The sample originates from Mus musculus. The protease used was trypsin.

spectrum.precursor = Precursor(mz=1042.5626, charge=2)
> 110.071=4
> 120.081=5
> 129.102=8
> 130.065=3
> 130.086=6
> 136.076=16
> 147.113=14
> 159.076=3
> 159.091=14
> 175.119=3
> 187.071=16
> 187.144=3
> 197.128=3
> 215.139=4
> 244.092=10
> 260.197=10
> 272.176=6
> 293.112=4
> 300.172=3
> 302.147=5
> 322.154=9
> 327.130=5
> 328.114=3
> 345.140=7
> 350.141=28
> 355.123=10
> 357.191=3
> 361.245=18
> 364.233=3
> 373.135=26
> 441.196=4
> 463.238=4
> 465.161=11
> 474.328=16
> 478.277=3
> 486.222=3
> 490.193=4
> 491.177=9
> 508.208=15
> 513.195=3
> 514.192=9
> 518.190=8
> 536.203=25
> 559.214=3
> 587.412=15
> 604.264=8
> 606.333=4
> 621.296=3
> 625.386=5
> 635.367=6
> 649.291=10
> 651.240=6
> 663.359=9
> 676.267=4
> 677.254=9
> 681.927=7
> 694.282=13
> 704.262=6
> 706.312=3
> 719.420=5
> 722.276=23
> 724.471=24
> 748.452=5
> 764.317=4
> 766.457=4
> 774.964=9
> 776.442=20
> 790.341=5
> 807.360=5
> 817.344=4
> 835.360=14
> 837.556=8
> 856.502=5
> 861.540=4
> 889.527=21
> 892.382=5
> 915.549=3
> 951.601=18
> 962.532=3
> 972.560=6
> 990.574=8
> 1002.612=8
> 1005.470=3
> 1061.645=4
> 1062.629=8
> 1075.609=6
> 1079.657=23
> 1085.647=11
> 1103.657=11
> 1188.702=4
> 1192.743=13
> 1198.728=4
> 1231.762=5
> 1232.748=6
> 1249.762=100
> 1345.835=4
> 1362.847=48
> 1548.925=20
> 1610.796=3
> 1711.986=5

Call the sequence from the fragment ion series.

For precursor m/z 1042.5626 and charge 2+: neutral mass 2083.111 Da.

y ions read from the C-terminal end; the starting point is water plus a proton (19.018):
y1 147.113: +128.095 = K
y2 260.197: +113.084 = L/I
y3 361.245: +101.048 = T
y4 474.328: +113.083 = L/I
y5 587.412: +113.084 = L/I
y6 724.471: +137.059 = H
y7 837.556: +113.085 = L/I
y8 951.601: +114.045 = N
y9 1079.657: +128.056 = Q
y10 1192.743: +113.086 = L/I
y11 1249.762: +57.019 = G
y12 1362.847: +113.085 = L/I
y13 1548.925: +186.078 = W
y14 1711.986: +163.061 = Y
The gap from the last y ion to the whole peptide (MH+) is 372.13, which corresponds to an unresolved gap

The b series is read from the N-terminus and starts from a proton (1.007):
b ion 187.071: +186.064 = a gap that could be W, or A + D, or E + G
b ion 244.092: +57.021 = G
b ion 373.135: +129.043 = E
b ion 536.203: +163.068 = Y
b ion 722.276: +186.073 = W
b ion 835.360: +113.084 = L/I
b ion 892.382: +57.022 = G
b ion 1005.470: +113.088 = L/I
b ion 1610.796: +605.326 = an unresolved gap

These steps get as far as [186.064]GEYWLGLQNLHLLTLK, leaving the gaps open. Mass does not tell L from I, so L stands for either.

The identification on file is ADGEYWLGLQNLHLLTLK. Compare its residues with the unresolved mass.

AD weighs 186.064, for the gap of 186.064.
Its calculated mass is 2083.110 Da, and the precursor gives 2083.111.

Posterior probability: 99%
Fragment assignments: 110.071 is immonium H | 129.102 is y1-H2O | 130.086 is y1-NH3 | 136.076 is immonium Y | 147.113 is y1 | 159.076 is a2 | 159.091 is immonium W | 187.071 is b2 | 187.144 is internal-LT-CO | 197.128 is internal-LT-H2O | 215.139 is internal-LT | 244.092 is b3 | 260.197 is y2 | 272.176 is internal-WL-CO | 293.112 is internal-EY | 300.172 is internal-WL | 345.140 is a4 | 355.123 is b4-H2O | 357.191 is internal-WLG | 361.245 is y3 | 364.233 is internal-LHL | 373.135 is b4 | 465.161 is internal-DGEY | 474.328 is y4 | 478.277 is internal-NLHL | 518.190 is b5-H2O | 536.203 is b5 | 587.412 is y5 | 625.386 is y11++ | 681.927 is y12++ | 694.282 is a6 | 704.262 is b6-H2O | 722.276 is b6 | 724.471 is y6 | 766.457 is y13-NH3++ | 774.964 is y13++ | 817.344 is b7-H2O | 835.360 is b7 | 837.556 is y7 | 856.502 is y14++ | 892.382 is b8 | 951.601 is y8 | 1005.470 is b9 | 1061.645 is y9-H2O | 1062.629 is y9-NH3 | 1079.657 is y9 | 1192.743 is y10 | 1231.762 is y11-H2O | 1249.762 is y11 | 1362.847 is y12 | 1548.925 is y13 | 1610.796 is b14 | 1711.986 is y14